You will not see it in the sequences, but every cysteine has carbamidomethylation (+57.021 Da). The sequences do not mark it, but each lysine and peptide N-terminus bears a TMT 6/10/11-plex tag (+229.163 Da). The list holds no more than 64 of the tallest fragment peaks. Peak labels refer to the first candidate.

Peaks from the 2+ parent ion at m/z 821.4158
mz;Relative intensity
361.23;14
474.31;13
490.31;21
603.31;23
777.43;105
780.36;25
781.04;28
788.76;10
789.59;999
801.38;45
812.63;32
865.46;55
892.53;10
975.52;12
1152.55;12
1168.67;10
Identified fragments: y2 +NK = 490.31; y5 +GTE = 777.43; b1 +M = 361.23; b2 +I = 474.31; b3 +E = 603.31; b5 +M[Oxidation]D = 865.46; b8 +GTE = 1152.55; parent-H2O²⁺ = 812.63
ID: MIEM[Oxidation]DGTENK
Certainty: 0.99
Modified residues: oxidation on M4; Elemental formula: C62[13C]8H118N14[15N]2O24S2; Calculated monoisotopic mass: 1640.8155 Da; Precursor error: +0.9 ppm; Explained intensity: 19%; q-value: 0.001

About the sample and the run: The biological material was derived from Homo sapiens. Proteins were cut into peptides with trypsin. The instrument in this experiment was Orbitrap Fusion; ions were fragmented by CID. Fragment m/z values are accurate only to about 0.5.